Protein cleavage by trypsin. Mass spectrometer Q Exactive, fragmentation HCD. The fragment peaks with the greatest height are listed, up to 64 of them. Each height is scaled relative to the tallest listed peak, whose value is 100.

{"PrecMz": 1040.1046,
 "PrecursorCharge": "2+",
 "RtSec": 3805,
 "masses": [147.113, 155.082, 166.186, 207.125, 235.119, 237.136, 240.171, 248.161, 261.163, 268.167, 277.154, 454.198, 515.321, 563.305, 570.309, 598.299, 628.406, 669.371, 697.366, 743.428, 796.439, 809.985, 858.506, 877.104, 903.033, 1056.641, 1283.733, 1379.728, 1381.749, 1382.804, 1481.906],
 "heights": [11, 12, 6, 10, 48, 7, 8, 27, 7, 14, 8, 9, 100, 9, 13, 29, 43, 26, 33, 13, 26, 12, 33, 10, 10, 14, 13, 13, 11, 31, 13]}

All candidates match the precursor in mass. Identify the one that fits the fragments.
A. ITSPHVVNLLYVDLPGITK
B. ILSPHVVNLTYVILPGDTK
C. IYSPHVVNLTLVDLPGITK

C

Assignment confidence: 0.99
Annotation:
y1	147.113
y2	248.161
y5	515.321
y6	628.406
y7	743.428
y10	1056.641
y12	1283.733
y13	1382.804
y14	1481.906
y15++	809.985
y16++	858.506
b2	277.154
b5	598.299
b6	697.366
b7	796.439
a6	669.371
int. PG	155.082
int. PH-CO	207.125
int. PH	235.119
int. HV	237.136
int. LPG	268.167